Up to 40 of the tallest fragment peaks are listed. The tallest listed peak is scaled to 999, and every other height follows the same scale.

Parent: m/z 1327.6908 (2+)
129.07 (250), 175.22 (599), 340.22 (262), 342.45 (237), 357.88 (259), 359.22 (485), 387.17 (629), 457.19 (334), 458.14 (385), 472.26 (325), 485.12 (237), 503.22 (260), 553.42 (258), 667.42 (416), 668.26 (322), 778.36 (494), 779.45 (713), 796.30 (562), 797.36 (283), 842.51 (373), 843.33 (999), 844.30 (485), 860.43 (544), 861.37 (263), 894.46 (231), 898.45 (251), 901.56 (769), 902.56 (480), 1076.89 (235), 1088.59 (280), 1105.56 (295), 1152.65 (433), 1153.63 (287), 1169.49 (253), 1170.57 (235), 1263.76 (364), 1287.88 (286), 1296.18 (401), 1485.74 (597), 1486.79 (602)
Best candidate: QM[Oxidation]QVGGKDPLVPEENDKTTVIALR
Confidence: 90%
Runners-up: -
PTMs: oxidation on M2 | Calculated monoisotopic mass: 2653.3745 Da | Precursor error: -2.8 ppm | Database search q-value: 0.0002 | Measured neutral mass: 2653.367 Da | Residues whose order the peaks leave open: M2-V4, G5-D8, P9-V11, P12-D16, K17-V20, A22-L23
Interpreted peaks: y(1) (175.22); y(3) (359.22); b(3)-NH3 (387.17); y(4) (472.26); b(4)-H2O (485.12); b(4) (503.22); y(5)-H2O (553.42); b(8)-NH3 (843.33); b(8)-NH3 13C (844.30); b(8) (860.43); b(8) 13C (861.37); y(16) 2+ (898.45); y(8) (901.56); y(8) 13C (902.56); y(20) 2+ (1076.89); b(11)-NH3 (1152.65); b(11)-NH3 13C (1153.63); b(11) (1169.49); b(11) 13C (1170.57); y(23) 2+ (1263.76); y(13) (1485.74); y(13) 13C (1486.79)

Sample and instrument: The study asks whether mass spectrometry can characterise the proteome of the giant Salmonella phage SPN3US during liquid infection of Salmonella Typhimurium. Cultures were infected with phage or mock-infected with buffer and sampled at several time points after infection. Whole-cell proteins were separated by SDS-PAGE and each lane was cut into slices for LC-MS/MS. Conditions of this sample: organism: Salmonella enterica serovar Typhimurium; material: cells; medium: M9CA medium with glucose. The digest was prepared with trypsin. The instrument in this experiment was Orbitrap Fusion Lumos. MS2 resolution: low (0.5 m/z tolerance).